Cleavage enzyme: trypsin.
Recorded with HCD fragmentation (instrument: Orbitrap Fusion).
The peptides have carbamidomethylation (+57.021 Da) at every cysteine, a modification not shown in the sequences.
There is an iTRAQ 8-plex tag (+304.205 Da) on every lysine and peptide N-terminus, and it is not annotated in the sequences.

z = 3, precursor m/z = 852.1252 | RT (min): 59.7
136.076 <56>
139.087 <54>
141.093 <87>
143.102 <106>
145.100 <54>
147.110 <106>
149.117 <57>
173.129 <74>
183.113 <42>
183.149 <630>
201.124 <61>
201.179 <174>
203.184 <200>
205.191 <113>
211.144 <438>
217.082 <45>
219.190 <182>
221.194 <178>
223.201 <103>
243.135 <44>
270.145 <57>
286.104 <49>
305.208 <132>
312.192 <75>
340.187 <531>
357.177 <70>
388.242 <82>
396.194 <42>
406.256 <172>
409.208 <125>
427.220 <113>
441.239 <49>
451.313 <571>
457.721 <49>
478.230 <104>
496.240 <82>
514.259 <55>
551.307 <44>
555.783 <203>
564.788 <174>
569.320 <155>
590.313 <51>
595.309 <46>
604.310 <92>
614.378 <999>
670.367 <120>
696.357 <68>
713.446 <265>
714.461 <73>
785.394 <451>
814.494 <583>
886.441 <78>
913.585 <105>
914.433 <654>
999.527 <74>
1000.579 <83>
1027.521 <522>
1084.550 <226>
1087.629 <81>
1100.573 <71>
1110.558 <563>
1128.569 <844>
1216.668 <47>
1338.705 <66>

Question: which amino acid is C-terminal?
Lysine (K).

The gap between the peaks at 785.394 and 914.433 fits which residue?
The separation is 129.039, consistent with glutamate (E) at residue mass 129.043.

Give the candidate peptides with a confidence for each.
TYTDELTPIESSVTVYK - 99%

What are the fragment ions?
451.31 -> y1; 614.38 -> y2; 713.45 -> y3; 814.49 -> y4; 1000.58 -> y6; 1087.63 -> y7; 1216.67 -> y8; 406.26 -> b1; 569.32 -> b2; 670.37 -> b3; 785.39 -> b4; 914.43 -> b5; 1027.52 -> b6; 1128.57 -> b7; 1338.71 -> b9; 551.31 -> b2-H2O; 1110.56 -> b7-H2O; 886.44 -> a5; 999.53 -> a6; 1100.57 -> a7; 173.13 -> internal VT-CO; 183.11 -> internal VT-H2O; 183.15 -> internal PI-CO; 201.12 -> internal VT; 211.14 -> internal PI; 217.08 -> internal TD; 243.14 -> internal EL; 312.19 -> internal LTP; 340.19 -> internal PIE; 427.22 -> internal PIES; 136.08 -> imm. Y

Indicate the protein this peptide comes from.
NADH dehydrogenase [ubiquinone] iron-sulfur protein 3, mitochondrial (A0A8D0PQH6), residues 152 to 168 (other genes whose proteins hold it: 2).

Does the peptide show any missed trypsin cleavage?
There are none.

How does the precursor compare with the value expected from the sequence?
From the calculated m/z, 852.1298, an error of -5.4 ppm follows.